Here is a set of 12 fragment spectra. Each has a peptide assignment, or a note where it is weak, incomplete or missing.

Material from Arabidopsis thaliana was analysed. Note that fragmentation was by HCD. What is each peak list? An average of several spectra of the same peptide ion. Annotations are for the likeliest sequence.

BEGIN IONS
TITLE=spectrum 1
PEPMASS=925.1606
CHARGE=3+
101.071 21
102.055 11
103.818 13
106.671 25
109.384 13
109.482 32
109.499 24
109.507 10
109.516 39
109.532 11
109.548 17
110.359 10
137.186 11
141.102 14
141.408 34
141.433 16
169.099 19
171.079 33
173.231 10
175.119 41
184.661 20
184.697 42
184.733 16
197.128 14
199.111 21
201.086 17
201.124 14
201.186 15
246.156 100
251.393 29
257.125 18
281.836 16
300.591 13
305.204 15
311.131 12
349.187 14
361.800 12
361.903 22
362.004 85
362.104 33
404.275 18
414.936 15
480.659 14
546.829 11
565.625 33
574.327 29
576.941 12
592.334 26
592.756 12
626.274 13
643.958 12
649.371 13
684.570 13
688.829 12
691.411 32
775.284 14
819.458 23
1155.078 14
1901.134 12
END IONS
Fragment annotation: 101.071 is imm. Q; 102.055 is imm. E; 175.119 is y1; 246.156 is y2; 574.327 is b2-18; 592.334 is b2; 691.411 is b3; 819.458 is b4
Likeliest peptide: [iTRAQ8plex]-WTVQQAAELSVPAPTIESSLDAR (toss-up, 60%)

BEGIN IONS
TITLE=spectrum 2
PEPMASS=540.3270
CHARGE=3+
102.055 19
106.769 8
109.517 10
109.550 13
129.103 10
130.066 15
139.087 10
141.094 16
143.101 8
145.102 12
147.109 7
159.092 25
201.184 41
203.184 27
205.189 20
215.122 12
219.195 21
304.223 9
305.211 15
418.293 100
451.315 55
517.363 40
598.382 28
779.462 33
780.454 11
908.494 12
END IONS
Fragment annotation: 102.055 is imm. E; 305.211 is cleaved tag; 418.293 is b1; 451.315 is y1; 517.363 is b2; 598.382 is y2; 908.494 is b5
Likeliest peptide: [iTRAQ8plex]-LVFDEIFK[iTRAQ8plex] (near certain, 99%)
PTMs: an iTRAQ 8-plex tag on the N-terminus and an iTRAQ 8-plex tag on K8
Bonds covered: 5 of 7
Order taken from the database: F3-E5

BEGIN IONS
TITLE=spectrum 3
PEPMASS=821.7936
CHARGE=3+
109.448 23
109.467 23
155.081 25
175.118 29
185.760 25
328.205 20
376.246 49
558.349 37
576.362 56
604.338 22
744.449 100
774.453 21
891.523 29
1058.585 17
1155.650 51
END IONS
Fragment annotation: 155.081 is int. PG; 175.118 is y1; 376.246 is b1; 558.349 is b3-18; 576.362 is b3; 604.338 is y6; 744.449 is b5; 774.453 is y8; 891.523 is b6; 1058.585 is y11; 1155.650 is y12
Likeliest peptide: [iTRAQ8plex]-AVTPAFAAQFPGLNGLGLSTAR (very likely, 90%)
PTMs: an iTRAQ 8-plex tag on the N-terminus
Bonds covered: 9 of 21
Order taken from the database: V2-T3, P4-A5, A7-F10, G12-N14, G15-L16, G17-A21

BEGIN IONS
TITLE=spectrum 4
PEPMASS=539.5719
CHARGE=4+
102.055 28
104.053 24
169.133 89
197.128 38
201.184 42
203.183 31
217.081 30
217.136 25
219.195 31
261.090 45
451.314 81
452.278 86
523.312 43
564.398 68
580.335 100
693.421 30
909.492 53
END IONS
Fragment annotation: 102.055 is imm. E; 104.053 is imm. M; 169.133 is int. PV-28; 197.128 is int. PV; 217.081 is int. SE; 261.090 is int. ME; 451.314 is y1; 452.278 is b1; 523.312 is b2; 564.398 is y2; 580.335 is b3; 693.421 is b4; 909.492 is b6
Likeliest peptide: [iTRAQ8plex]-FAGLSEIMEIPVLK[iTRAQ8plex] (near certain, 99%)
PTMs: an iTRAQ 8-plex tag on the N-terminus and an iTRAQ 8-plex tag on K14
Bonds covered: 7 of 13
Order taken from the database: S5-E6, I7-V12

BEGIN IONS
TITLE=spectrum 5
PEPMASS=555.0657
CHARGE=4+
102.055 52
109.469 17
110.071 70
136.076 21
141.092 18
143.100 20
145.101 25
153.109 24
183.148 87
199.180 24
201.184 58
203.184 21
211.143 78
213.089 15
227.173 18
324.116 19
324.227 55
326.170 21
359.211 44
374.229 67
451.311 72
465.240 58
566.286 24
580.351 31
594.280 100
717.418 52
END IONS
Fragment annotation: 102.055 is imm. E; 110.071 is imm. H; 183.148 is int. PL-28; 199.180 is int. LI-28; 211.143 is int. PL; 213.089 is int. DP; 227.173 is int. LI; 324.227 is int. PLI; 326.170 is int. DPL; 359.211 is y3^2+; 451.311 is y1; 465.240 is b1; 566.286 is a2; 580.351 is y2; 594.280 is b2; 717.418 is y3
Likeliest peptide: [iTRAQ8plex]-C[Carbamidomethyl]ELEDPLILIHEK[iTRAQ8plex] (very likely, 90%)
PTMs: an iTRAQ 8-plex tag on the N-terminus, carbamidomethylation on C1 and an iTRAQ 8-plex tag on K13
Bonds covered: 5 of 12
Order taken from the database: L3-I10

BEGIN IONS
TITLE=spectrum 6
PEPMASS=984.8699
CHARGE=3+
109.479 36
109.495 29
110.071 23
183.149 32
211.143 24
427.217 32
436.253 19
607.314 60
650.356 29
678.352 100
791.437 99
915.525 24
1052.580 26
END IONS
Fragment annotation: 110.071 is imm. H; 183.149 is int. LP-28; 211.143 is int. LP; 427.217 is int. PLTD; 436.253 is b1; 607.314 is b3; 650.356 is a4; 678.352 is b4; 791.437 is b5; 915.525 is y8; 1052.580 is y9
Likeliest peptide: [iTRAQ8plex]-MGNALPLTDMPLGTAIHNIEITLGR (very likely, 90%)
PTMs: an iTRAQ 8-plex tag on the N-terminus
Bonds covered: 6 of 24
Order taken from the database: G2-N3, P6-I16, N18-R25

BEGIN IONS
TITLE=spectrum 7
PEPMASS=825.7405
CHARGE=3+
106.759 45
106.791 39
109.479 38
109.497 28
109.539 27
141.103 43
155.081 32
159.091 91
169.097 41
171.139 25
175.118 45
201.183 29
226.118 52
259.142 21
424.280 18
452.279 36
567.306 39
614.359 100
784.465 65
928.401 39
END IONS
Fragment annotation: 141.103 is int. PA-28; 155.081 is int. PG; 159.091 is imm. W; 169.097 is int. PA; 175.118 is y1; 226.118 is int. PGA; 259.142 is y2-17; 424.280 is a1; 452.279 is b1; 567.306 is b2; 614.359 is y6; 784.465 is y8; 928.401 is b6
Likeliest peptide: [iTRAQ8plex]-FDSGC[Carbamidomethyl]GWPAFFDGLPGAITR (very likely, 90%)
PTMs: an iTRAQ 8-plex tag on the N-terminus and carbamidomethylation on C5
Bonds covered: 6 of 19
Order taken from the database: S3-G6, W7-D12, G13-L14, P15-T19

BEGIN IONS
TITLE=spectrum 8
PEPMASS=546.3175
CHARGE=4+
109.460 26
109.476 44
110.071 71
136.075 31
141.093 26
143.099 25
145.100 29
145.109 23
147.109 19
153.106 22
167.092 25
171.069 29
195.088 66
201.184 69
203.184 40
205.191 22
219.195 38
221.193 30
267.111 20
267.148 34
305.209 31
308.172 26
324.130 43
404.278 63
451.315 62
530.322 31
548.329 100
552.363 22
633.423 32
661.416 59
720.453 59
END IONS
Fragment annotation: 110.071 is imm. H; 305.209 is cleaved tag; 308.172 is int. IGH; 324.130 is int. GHE; 404.278 is b1; 451.315 is y1; 530.322 is b3-18; 548.329 is b3; 552.363 is y2; 633.423 is a4; 661.416 is b4; 720.453 is y4
Likeliest peptide: [iTRAQ8plex]-VSGLFFAIGHEPATK[iTRAQ8plex] (very likely, 90%)
PTMs: an iTRAQ 8-plex tag on the N-terminus and an iTRAQ 8-plex tag on K15
Bonds covered: 6 of 14
Order taken from the database: S2-G3, F5-E11, P12-A13

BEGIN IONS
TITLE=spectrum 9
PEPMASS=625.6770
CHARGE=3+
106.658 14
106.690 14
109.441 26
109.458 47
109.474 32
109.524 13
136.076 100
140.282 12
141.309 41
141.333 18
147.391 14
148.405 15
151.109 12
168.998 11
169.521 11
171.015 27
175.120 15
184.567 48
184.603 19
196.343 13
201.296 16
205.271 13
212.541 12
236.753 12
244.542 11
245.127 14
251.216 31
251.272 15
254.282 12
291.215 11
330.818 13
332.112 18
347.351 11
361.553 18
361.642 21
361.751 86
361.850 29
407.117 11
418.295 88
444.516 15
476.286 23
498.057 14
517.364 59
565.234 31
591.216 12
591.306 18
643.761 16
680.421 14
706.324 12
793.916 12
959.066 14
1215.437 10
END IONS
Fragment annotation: 136.076 is imm. Y; 175.120 is y1; 245.127 is y2-17; 332.112 is int. TDD; 418.295 is b1; 476.286 is y4; 517.364 is b2; 591.306 is y5; 680.421 is b3; 706.324 is y6
Likeliest peptide: [iTRAQ8plex]-LVYQLFTDDLTSR (near certain, 99%)
PTMs: an iTRAQ 8-plex tag on the N-terminus
Bonds covered: 7 of 12
Order taken from the database: Q4-T7, L10-S12

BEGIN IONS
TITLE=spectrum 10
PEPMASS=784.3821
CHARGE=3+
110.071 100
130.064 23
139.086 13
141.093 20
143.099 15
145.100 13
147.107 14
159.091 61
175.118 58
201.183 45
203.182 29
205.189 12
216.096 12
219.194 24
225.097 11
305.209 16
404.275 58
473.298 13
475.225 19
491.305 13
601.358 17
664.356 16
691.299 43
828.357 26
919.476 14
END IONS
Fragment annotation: 110.071 is imm. H; 159.091 is imm. W; 175.118 is y1; 216.096 is int. SQ; 225.097 is int. HS; 305.209 is cleaved tag; 404.275 is b1; 473.298 is b2-18; 475.225 is y4; 491.305 is b2; 601.358 is b3-18; 691.299 is y6; 828.357 is y7
Likeliest peptide: [iTRAQ8plex]-VSQWNLDFTQHSEQGDR (very likely, 90%)
PTMs: an iTRAQ 8-plex tag on the N-terminus
Bonds covered: 6 of 16
Order taken from the database: Q3-Q10, S12-E13, Q14-D16

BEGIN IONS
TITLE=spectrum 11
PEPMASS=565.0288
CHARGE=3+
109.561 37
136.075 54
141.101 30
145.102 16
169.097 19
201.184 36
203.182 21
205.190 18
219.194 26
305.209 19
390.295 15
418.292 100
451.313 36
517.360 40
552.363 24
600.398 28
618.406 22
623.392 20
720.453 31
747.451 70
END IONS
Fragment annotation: 141.101 is int. PA-28; 169.097 is int. PA; 305.209 is cleaved tag; 390.295 is a1; 418.292 is b1; 451.313 is y1; 517.360 is b2; 552.363 is y2; 600.398 is b3-18; 618.406 is b3; 623.392 is y3; 720.453 is y4; 747.451 is b4
Likeliest peptide: [iTRAQ8plex]-IVTEILPATK[iTRAQ8plex] (near certain, 99%)
PTMs: an iTRAQ 8-plex tag on the N-terminus and an iTRAQ 8-plex tag on K10
Bonds covered: 8 of 9
Order taken from the database: none

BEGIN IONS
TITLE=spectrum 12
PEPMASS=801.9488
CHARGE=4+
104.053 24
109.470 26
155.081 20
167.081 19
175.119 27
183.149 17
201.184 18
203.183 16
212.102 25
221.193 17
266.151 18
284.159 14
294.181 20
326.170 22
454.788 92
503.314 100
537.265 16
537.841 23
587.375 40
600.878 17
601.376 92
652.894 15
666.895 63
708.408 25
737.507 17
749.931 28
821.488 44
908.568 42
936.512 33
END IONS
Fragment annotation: 104.053 is imm. M; 155.081 is int. PG; 175.119 is y1; 212.102 is int. NP; 266.151 is int. PSV-18; 284.159 is int. PSV; 294.181 is int. PPV; 326.170 is int. PLD; 454.788 is b3^2+; 503.314 is b4^2+; 537.265 is int. PGGPLD; 601.376 is b6^2+; 666.895 is b7^2+; 708.408 is y6; 737.507 is b1; 749.931 is b9-18^2+; 821.488 is y7; 908.568 is b3; 936.512 is y8
Likeliest peptide: [iTRAQ8plex]-K[iTRAQ8plex]GNPPVMPSVMTPGGPLDLSSVLFR (very likely, 90%)
PTMs: an iTRAQ 8-plex tag on the N-terminus and an iTRAQ 8-plex tag on K1
Bonds covered: 9 of 24
Order taken from the database: G2-N3, P5-V6, P8-L17, S20-F24